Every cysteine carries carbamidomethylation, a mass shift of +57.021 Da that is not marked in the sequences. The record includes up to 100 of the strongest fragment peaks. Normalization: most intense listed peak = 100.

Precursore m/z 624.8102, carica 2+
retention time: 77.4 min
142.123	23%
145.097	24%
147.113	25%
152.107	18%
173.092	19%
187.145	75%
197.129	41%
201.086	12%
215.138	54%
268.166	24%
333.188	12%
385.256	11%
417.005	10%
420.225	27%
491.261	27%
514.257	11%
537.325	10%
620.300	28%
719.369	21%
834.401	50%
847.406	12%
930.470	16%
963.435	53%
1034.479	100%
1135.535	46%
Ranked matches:
1. LTAEDVEASWK, 99%
Modified residues: none
Formula: C55H85N13O20
Monoisotopic mass: 1247.6034 Da
Precursor error: +2.0 ppm
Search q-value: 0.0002
Protein match: Angiotensin-converting enzyme (RvY_00850, A0A1D1UF45)
Protein positions: 58-68
Precursor neutral mass: 1247.606 Da
Fragment assignments: int TA-CO at 145.10, y1 at 147.11, int TA at 173.09, a2 at 187.15, b2-H2O at 197.13, int AE at 201.09, b2 at 215.14, b3-H2O at 268.17, y2 at 333.19, y3 at 420.23, y4 at 491.26, y5 at 620.30, y6 at 719.37, y7 at 834.40, y8 at 963.44, y9 at 1034.48, y10 at 1135.54

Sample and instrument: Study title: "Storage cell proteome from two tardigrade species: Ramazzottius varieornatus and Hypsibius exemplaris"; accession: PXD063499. The study covers Ramazzottius varieornatus and Hypsibius exemplaris. Sample details: material: storage cells; treatment: starved 48 h. Enzymatic digestion was performed using trypsin. How were the spectra acquired? On Orbitrap Exploris 480, using HCD.